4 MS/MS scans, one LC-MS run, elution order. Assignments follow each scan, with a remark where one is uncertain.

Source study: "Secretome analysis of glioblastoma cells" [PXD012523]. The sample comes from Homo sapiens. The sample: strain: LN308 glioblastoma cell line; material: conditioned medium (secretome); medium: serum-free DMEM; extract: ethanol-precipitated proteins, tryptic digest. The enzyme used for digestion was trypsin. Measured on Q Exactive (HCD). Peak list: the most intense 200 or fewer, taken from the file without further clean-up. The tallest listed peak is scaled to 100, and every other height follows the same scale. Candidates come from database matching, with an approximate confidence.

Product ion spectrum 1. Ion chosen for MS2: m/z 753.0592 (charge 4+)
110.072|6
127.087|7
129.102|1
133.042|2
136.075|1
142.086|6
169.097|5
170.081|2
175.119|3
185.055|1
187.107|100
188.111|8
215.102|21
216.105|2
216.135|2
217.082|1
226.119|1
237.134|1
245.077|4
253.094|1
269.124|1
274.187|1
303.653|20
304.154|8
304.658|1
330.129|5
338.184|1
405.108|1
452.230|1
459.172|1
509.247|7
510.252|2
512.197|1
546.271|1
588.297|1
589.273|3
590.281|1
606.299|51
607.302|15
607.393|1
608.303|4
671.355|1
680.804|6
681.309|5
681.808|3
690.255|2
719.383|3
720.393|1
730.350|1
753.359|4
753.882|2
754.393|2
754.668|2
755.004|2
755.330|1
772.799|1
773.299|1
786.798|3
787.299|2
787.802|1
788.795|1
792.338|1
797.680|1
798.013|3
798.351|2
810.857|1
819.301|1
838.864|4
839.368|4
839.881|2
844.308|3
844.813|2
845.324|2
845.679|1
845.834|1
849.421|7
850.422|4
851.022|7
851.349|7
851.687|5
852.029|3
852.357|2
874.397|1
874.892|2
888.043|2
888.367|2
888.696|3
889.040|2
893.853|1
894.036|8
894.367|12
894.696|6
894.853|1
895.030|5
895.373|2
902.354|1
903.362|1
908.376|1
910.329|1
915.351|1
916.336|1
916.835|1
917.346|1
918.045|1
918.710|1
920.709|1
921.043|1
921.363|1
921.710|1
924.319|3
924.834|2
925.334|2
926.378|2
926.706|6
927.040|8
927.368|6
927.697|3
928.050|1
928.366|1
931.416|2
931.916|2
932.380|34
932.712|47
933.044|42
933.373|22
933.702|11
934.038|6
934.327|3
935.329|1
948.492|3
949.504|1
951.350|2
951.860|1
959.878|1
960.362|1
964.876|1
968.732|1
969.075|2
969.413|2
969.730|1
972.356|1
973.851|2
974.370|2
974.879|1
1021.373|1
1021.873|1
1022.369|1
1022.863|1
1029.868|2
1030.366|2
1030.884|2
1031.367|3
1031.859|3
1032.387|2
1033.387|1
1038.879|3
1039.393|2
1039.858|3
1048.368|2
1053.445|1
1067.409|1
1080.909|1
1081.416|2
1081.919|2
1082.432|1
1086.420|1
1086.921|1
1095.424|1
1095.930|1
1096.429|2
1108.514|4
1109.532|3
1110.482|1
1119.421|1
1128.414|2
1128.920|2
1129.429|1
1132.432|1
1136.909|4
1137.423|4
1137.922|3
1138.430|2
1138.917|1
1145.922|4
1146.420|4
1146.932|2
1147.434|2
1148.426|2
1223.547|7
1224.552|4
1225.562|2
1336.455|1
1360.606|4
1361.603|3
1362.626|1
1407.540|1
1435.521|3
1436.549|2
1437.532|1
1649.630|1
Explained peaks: no assignments
Assignment: none found

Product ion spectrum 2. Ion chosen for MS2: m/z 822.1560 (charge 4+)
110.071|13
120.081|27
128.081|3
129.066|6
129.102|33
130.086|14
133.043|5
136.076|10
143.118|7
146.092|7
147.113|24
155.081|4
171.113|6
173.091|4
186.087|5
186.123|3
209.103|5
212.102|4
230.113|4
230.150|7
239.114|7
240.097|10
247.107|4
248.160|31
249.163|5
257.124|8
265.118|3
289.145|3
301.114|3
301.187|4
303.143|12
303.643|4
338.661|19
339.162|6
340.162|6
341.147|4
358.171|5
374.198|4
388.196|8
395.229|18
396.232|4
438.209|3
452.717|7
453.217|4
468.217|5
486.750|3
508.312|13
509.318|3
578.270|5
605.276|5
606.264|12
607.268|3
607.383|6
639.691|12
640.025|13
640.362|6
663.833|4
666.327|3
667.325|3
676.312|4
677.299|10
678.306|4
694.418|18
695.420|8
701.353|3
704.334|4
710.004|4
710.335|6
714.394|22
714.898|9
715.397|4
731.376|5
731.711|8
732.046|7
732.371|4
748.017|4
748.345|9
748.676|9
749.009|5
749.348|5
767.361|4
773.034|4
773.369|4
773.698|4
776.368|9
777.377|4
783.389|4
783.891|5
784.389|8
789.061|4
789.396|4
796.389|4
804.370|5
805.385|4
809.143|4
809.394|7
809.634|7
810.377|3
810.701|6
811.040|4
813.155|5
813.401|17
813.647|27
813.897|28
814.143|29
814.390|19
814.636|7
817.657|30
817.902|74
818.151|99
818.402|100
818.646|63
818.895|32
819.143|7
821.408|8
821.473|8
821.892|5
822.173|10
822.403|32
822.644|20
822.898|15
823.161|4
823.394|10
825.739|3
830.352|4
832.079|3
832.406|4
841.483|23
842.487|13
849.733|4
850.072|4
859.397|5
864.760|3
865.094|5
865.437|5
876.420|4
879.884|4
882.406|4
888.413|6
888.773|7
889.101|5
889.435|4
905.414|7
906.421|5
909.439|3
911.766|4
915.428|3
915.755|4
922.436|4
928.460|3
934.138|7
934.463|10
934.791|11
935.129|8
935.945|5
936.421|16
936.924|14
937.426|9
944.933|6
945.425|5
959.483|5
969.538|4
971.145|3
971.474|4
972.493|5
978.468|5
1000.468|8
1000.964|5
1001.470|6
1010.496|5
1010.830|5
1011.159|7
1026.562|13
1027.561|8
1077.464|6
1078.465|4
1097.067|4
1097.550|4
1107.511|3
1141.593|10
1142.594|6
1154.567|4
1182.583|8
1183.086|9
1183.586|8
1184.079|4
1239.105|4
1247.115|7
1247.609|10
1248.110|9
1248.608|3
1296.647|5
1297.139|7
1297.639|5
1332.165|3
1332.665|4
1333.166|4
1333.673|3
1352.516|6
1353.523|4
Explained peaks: precursor-NH3++++ M+2 at 818.402; precursor-NH3++++ M+1 at 818.151; precursor-NH3++++ at 817.902; precursor-NH3++++ M+3 at 818.646; y(1)-H2O at 129.102; y(2) at 248.160; precursor-H2O++++ at 817.657; F immonium at 120.081; y(1) at 147.113; y(7) at 841.483; b(6)-H2O++ at 338.661; y(3) at 395.229; y(6) at 694.418; b(16)-NH3++ at 936.421; b(16)-NH3++ M+1 at 936.924; y(1)-NH3 at 130.086; y(7) M+1 at 842.487; H immonium at 110.071; y(16)+++ M+1 at 640.025; y(4) at 508.312; y(9) at 1026.562; y(16)+++ at 639.691; b(5)-H2O++ at 303.143; b(5)-NH3 at 606.264; y(10) at 1141.593; b(2)-NH3 at 240.097; y(21)++ M+1 at 1247.609; b(6)-NH3 at 677.299; b(7)-NH3 at 776.368; y(20)++ M+1 at 1183.086; y(21)++ M+2 at 1248.110; b(16)-NH3++ M+2 at 937.426; y(20)++ at 1182.583; b(2) at 257.124; y(6) M+1 at 695.420; y(9) M+1 at 1027.561; y(18)+++ M+1 at 731.711; b(17)-NH3++ at 1000.468; y(20)++ M+2 at 1183.586; b(7)-H2O++ at 388.196; y(2)-H2O at 230.150; b(8)-NH3 at 905.414; y(18)+++ M+2 at 732.046; b(2)-H2O at 239.114; y(22)++ M+1 at 1297.139; b(8)-H2O++ at 452.717; int. AV-CO at 143.118; y(24)+++ at 934.138; y(26)+++ M+2 at 1011.159; y(21)++ at 1247.115; b(17)-NH3++ M+2 at 1001.470; b(12)-NH3 at 1352.516; b(16)++ at 944.933; b(6)-H2O++ M+1 at 339.162; int. AV at 171.113; y(10) M+1 at 1142.594; y(5) at 607.383; b(10)-NH3 at 1077.464; y(16)+++ M+2 at 640.362; y(22)++ M+2 at 1297.639; y(26)+++ at 1010.496; int. HA at 209.103; y(18)+++ at 731.376; y(22)+++ M+1 at 865.094; b(8)-NH3 M+1 at 906.421; b(4)-H2O at 468.217; y(22)++ at 1296.647; C(cam) immonium at 133.043; int. GQ at 186.087; b(17)-NH3++ M+1 at 1000.964; y(26)+++ M+1 at 1010.830; y(2) M+1 at 249.163; b(5)-H2O at 605.276; b(3) at 358.171; y(20)++ M+3 at 1184.079; b(7)-NH3 M+1 at 777.377; b(20)+++ at 773.034; y(23)++ M+1 at 1332.665; b(6)-NH3 M+1 at 678.306; int. QT-H2O at 212.102; b(3)-NH3 at 341.147; y(8) at 969.538; b(8) at 922.436; b(20)+++ M+2 at 773.698; b(12)-NH3 M+1 at 1353.523; b(14)-NH3++ at 830.352; b(5)-H2O++ M+1 at 303.643; y(23)++ M+2 at 1333.166; b(20)+++ M+1 at 773.369; y(3) M+1 at 396.232; int. QT at 230.113; b(15)-NH3++ at 879.884; b(10)-NH3 M+1 at 1078.465; b(6)-H2O at 676.312; b(8)-H2O++ M+1 at 453.217; int. TQHA at 438.209; int. QDG at 301.114; y(21)++ M+3 at 1248.608; y(23)++ M+3 at 1333.673; y(4) M+1 at 509.318; y(22)+++ at 864.760; y(23)++ at 1332.165; b(5)-NH3 M+1 at 607.268
Assignment: QQTQHAVEGDC[Carbamidomethyl]DIH[Carbamidomethyl]VLKQDGQFSVLFTK [0.70]

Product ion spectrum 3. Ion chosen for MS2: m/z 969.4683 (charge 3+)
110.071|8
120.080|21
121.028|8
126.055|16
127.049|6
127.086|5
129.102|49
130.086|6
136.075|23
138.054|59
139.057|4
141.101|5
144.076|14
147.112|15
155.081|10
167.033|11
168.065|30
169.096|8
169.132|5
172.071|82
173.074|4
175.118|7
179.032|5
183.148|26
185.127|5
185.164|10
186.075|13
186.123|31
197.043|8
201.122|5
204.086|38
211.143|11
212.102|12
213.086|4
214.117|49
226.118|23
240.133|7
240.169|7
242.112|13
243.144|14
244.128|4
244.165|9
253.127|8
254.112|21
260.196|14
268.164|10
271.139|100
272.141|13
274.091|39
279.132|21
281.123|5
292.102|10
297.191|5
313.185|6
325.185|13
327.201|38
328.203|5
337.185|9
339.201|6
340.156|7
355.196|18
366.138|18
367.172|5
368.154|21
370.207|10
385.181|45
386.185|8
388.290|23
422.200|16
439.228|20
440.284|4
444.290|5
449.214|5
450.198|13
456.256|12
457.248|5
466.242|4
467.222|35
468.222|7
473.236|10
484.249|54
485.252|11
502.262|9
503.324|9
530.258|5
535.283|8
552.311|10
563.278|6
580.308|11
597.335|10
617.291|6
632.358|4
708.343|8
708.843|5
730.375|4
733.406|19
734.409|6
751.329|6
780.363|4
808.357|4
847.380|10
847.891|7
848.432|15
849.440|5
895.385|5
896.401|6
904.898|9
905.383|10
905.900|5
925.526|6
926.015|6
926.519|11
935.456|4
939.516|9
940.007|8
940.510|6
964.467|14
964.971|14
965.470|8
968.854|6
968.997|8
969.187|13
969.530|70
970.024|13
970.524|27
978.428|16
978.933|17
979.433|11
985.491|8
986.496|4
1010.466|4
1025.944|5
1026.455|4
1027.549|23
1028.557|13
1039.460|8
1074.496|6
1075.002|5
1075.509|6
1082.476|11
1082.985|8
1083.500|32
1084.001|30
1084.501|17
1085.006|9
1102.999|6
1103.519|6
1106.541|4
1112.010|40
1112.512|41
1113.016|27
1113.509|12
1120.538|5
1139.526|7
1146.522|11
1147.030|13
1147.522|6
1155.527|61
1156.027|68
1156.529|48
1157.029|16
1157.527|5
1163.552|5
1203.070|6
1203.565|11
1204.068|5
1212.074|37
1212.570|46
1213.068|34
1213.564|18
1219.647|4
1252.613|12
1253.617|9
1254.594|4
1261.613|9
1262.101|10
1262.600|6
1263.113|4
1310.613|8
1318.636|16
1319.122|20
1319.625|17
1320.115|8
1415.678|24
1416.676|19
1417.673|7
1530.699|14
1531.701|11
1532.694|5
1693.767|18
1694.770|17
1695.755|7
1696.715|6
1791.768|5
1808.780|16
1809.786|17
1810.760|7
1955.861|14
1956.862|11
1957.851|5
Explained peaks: b(3) at 271.139; b(2) at 172.071; y(20)++ M+1 at 1156.027; y(20)++ at 1155.527; b(5) at 484.249; int. VN at 214.117; y(1)-H2O at 129.102; y(20)++ M+2 at 1156.529; y(21)++ M+1 at 1212.570; b(4) at 385.181; y(19)++ M+1 at 1112.512; y(19)++ at 1112.010; int. NVI at 327.201; y(21)++ at 1212.074; b(5)-NH3 at 467.222; y(21)++ M+2 at 1213.068; y(18)++ at 1083.500; int. VN-CO at 186.123; y(18)++ M+1 at 1084.001; y(19)++ M+2 at 1113.016; int. PI-CO at 183.148; y(12) at 1415.678; Y immonium at 136.075; y(3) at 388.290; F immonium at 120.080; b(3)-NH3 at 254.112; b(4)-NH3 at 368.154; y(6) at 733.406; y(12) M+1 at 1416.676; y(14) at 1693.767; int. ISGP at 355.196; y(21)++ M+3 at 1213.564; y(16)++ M+1 at 978.933; y(14) M+1 at 1694.770; y(18)++ M+2 at 1084.501; y(16)++ at 978.428; y(20)++ M+3 at 1157.029; y(23)++ at 1318.636; y(7) at 848.432; y(1) at 147.112; a(2) at 144.076; a(3) at 243.144; y(16) at 1955.861; y(13) at 1530.699; y(2) at 260.196; y(20)-H2O++ M+1 at 1147.030; int. SGP at 242.112; b(3) M+1 at 272.141; a(5) at 456.256; y(19)++ M+3 at 1113.509; y(11) at 1252.613; y(20)-H2O++ at 1146.522; y(13) M+1 at 1531.701; y(21)-NH3++ at 1203.565; int. PI at 211.143; b(6)-NH3 at 580.308; y(16) M+1 at 1956.862; b(5) M+1 at 485.252; y(16)++ M+2 at 979.433; int. GP at 155.081; int. GPI at 268.164; int. GVNV at 370.207; int. PIFD at 473.236; y(14)++ at 847.380; b(6) at 597.335; y(15)++ at 904.898; y(22)++ at 1261.613; y(18)++ M+3 at 1085.006; y(11) M+1 at 1253.617; H immonium at 110.071; b(3)-H2O at 253.127; y(8) at 985.491; y(12)++ at 708.343; b(4) M+1 at 386.185; b(5)-NH3 M+1 at 468.222; y(12) M+2 at 1417.673; y(20)-H2O++ M+2 at 1147.522; y(1)-NH3 at 130.086; int. VNV at 313.185; y(21)-H2O++ at 1203.070; y(19)-H2O++ at 1102.999; y(6) M+1 at 734.409; y(18)-H2O++ at 1074.496; y(18)-H2O++ M+2 at 1075.509; int. PIFDYD at 751.329; int. NVI M+1 at 328.203; y(16) M+2 at 1957.851; y(21)-NH3++ M+1 at 1204.068; y(18)-H2O++ M+1 at 1075.002; y(12)++ M+1 at 708.843; b(4)-H2O at 367.172; int. IS at 201.122; y(7) M+1 at 849.440; y(13) M+2 at 1532.694; b(17)-NH3 at 1791.768; int. GP-CO at 127.086; b(5)-H2O at 466.242; y(5) at 632.358; b(2) M+1 at 173.074; y(8) M+1 at 986.496; int. DK at 244.128
Assignment: NGVNVISGPIFDYDYD[Dehydrated]GLHDTEDKIK [0.85]
Theoretical neutral mass: 2905.3770 Da
Cleavages seen: 20 of 25
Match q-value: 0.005
Organism: Homo sapiens

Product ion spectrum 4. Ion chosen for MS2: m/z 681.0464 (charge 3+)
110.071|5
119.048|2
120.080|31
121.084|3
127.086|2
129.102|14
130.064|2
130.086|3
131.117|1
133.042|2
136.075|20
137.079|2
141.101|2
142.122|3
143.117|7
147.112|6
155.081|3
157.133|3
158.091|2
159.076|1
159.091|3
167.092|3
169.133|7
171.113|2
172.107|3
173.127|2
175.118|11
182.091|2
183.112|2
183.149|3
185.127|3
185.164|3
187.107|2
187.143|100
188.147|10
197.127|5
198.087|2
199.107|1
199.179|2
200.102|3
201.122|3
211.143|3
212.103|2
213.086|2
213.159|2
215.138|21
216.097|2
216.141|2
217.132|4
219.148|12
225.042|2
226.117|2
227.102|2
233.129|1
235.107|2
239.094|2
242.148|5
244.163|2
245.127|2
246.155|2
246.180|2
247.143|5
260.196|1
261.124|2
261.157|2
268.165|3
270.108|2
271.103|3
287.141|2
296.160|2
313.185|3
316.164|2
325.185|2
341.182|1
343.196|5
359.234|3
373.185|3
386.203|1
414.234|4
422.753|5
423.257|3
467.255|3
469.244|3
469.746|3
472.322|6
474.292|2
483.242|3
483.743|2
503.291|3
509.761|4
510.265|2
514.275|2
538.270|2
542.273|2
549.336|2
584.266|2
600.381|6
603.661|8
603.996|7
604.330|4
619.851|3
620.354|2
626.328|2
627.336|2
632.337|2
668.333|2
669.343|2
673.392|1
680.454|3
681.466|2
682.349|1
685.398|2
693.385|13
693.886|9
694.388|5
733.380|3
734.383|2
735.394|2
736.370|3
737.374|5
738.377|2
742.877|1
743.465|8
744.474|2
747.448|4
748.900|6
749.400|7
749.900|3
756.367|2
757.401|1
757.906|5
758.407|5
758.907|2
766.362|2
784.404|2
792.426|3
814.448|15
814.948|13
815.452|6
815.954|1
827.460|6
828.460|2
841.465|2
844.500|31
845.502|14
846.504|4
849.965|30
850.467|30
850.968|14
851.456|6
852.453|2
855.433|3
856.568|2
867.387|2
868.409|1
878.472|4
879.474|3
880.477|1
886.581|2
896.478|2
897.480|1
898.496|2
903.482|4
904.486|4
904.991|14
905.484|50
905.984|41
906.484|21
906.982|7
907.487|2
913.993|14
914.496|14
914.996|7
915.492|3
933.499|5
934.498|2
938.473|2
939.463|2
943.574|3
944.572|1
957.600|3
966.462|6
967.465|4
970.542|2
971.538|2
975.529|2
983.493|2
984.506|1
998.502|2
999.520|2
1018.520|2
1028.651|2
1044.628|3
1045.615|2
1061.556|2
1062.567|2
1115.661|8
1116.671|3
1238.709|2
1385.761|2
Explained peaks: a(2) at 187.143; y(15)-NH3++ at 905.484; y(15)-NH3++ M+1 at 905.984; F immonium at 120.080; y(7) at 844.500; y(14)++ M+1 at 850.467; y(14)++ at 849.965; b(2) at 215.138; y(15)-NH3++ M+2 at 906.484; y(13)++ at 814.448; y(15)++ M+1 at 914.496; y(14)++ M+2 at 850.968; y(15)++ at 913.993; y(7) M+1 at 845.502; y(15)-H2O++ at 904.991; y(13)++ M+1 at 814.948; y(11)++ at 693.385; y(1) at 175.118; a(2) M+1 at 188.147; y(11)++ M+1 at 693.886; y(15)-NH3++ M+3 at 906.982; y(12)-NH3++ at 749.400; y(15)++ M+2 at 914.996; y(12)-H2O++ at 748.900; y(13)++ M+2 at 815.452; y(4) at 472.322; y(5) at 600.381; H immonium at 110.071; b(3) at 343.196; b(2)-H2O at 197.127; y(12)++ at 757.906; y(12)++ M+1 at 758.407; y(7)++ at 422.753; int. LQ at 242.148; y(11)++ M+2 at 694.388; y(7) M+2 at 846.504; b(4) at 414.234; int. PF-CO at 217.132; y(6) at 747.448; int. QA at 200.102; y(8) at 943.574; int. AL-CO at 157.133; y(15)++ M+3 at 915.492; y(10)++ at 619.851; int. PFQ at 373.185; y(7)++ M+1 at 423.257; y(12)-NH3++ M+1 at 749.900; int. LQA at 313.185; int. TV at 201.122; F immonium M+1 at 121.084; int. QA-CO at 172.107; int. AL at 185.127; y(2) at 246.155; int. PF at 245.127; b(3)-H2O at 325.185; y(16)++ at 970.542; int. TV-CO at 173.127; y(11) at 1385.761; y(12)++ M+2 at 758.907; y(1)-NH3 at 158.091; y(10)++ M+1 at 620.354; int. TV-H2O at 183.112; b(2) M+1 at 216.141; int. FH[Carbamidomethyl]TV at 542.273; y(13)++ M+3 at 815.954; y(8) M+1 at 944.572
Assignment: TLQALEFH[Carbamidomethyl]TVPFQLLAR [0.75]